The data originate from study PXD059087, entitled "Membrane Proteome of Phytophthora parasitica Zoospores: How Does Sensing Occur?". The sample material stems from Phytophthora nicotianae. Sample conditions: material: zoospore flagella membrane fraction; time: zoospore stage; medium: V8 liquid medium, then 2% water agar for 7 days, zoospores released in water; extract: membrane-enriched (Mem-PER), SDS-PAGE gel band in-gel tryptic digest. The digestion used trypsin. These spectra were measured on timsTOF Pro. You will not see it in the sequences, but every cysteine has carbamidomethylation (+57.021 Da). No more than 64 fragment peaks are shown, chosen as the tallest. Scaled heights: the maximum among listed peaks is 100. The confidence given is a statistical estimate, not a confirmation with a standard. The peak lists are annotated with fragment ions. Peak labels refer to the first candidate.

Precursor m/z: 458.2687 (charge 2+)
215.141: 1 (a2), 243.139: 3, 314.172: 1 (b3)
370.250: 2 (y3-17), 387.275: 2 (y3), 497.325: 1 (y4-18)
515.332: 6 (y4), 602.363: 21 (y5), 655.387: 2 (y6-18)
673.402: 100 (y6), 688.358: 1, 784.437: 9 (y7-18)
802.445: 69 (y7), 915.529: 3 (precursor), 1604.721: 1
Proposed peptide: IEASQLVR
How sure: near certain
Molecular formula: C39H70N12O13 | Calculated mass: 914.5185 Da | Precursor mass error: +4.7 ppm | Explained intensity: 98% | Precursor neutral mass: 914.523 Da | Stretches of unproven order: L6-R8